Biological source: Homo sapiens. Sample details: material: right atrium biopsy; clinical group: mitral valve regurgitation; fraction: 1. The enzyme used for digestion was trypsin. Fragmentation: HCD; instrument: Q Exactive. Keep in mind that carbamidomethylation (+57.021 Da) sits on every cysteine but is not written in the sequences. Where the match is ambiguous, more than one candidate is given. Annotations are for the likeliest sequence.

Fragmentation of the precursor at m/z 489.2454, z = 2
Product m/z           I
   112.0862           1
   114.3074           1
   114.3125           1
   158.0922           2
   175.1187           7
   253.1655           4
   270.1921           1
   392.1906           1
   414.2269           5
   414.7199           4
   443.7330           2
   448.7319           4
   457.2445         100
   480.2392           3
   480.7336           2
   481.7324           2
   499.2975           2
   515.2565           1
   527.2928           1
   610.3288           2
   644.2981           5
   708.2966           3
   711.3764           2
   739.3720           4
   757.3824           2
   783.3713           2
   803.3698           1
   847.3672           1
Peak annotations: y1 at 175.1187; y5 at 708.2966; b2 at 270.1921; b4 at 527.2928; b6 at 803.3698; y1-NH3 at 158.0922; y4-CH4SO at 515.2565; y5-CH4SO at 644.2981; y6-NH3 at 847.3672; b2-NH3 at 253.1655; b5-CH4SO at 610.3288; b6-CH4SO at 739.3720; a4 at 499.2975; precursor-CH4SO²⁺ at 457.2445; precursor-H2O²⁺ at 480.2392; precursor-NH3²⁺ at 480.7336; imm R-NH3 at 112.0862
Hits:
- LREQM(ox)ER, probability 90%
Modifications: oxidation on M5; Elemental formula: C38H68N14O14S; Theoretical neutral mass: 976.4760 Da; Mass error: +0.2 ppm; Bond coverage: 3 of 6; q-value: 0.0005; Observed mass: 976.476 Da; Stretches of unproven order: L1-R2, E3-Q4, M5-E6